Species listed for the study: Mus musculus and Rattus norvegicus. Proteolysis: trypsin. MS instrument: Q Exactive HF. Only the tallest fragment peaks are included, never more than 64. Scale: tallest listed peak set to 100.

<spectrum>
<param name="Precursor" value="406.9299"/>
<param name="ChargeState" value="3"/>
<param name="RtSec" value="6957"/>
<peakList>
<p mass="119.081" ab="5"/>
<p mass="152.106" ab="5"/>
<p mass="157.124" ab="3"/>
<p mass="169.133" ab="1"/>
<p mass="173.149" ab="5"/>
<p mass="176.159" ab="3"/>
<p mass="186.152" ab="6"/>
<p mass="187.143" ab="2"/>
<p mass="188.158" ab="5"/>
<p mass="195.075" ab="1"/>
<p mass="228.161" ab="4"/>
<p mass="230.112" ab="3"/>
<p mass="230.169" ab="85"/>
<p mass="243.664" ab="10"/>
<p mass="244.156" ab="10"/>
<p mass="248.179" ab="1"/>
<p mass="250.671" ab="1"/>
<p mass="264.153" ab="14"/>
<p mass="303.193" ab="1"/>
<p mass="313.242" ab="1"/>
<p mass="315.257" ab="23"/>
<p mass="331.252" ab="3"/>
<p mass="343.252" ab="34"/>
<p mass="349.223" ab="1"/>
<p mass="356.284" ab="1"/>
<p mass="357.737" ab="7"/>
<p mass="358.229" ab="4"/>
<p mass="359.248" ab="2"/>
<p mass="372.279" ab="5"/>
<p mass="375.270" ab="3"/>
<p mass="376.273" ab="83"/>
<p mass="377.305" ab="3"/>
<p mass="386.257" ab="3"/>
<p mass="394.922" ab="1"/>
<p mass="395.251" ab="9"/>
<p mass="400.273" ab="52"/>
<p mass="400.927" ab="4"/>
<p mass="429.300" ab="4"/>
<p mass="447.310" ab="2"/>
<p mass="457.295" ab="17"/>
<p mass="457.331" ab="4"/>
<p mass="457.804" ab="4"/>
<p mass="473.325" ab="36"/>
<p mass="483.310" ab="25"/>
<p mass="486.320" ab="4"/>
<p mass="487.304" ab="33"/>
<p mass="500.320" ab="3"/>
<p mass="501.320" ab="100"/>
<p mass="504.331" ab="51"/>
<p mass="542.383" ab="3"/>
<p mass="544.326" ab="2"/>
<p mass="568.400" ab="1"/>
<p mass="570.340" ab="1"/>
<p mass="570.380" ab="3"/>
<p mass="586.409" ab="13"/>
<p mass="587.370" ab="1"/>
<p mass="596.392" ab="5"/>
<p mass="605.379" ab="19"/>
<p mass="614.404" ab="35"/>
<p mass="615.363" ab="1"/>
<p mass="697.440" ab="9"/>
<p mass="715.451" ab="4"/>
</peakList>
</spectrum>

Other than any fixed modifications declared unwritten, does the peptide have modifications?
Yes. To be listed: a TMT 6/10/11-plex tag on the N-terminus and a TMT 6/10/11-plex tag on K7.

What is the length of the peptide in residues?
7 amino acid residues.

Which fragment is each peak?
376.273	y1
504.331	y2
605.379	y3
303.193	y3++
343.252	b1
400.273	b2
501.320	b3
614.404	b4
715.451	b5
359.248	y1-NH3
486.320	y2-H2O
487.304	y2-NH3
244.156	y2-NH3++
587.370	y3-H2O
483.310	b3-H2O
596.392	b4-H2O
697.440	b5-H2O
315.257	a1
372.279	a2
473.325	a3
586.409	a4
400.927	precursor-H2O+++
230.112	int. TQ
230.169	intact tag

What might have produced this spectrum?
[TMT6plex]-LGTLTQK[TMT6plex] (0.98)

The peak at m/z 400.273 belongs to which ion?
The peak at m/z 400.273 is b2: the first 2 residues (LG), charge 1+.

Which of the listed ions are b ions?
b1, b2, b3, b4 and b5.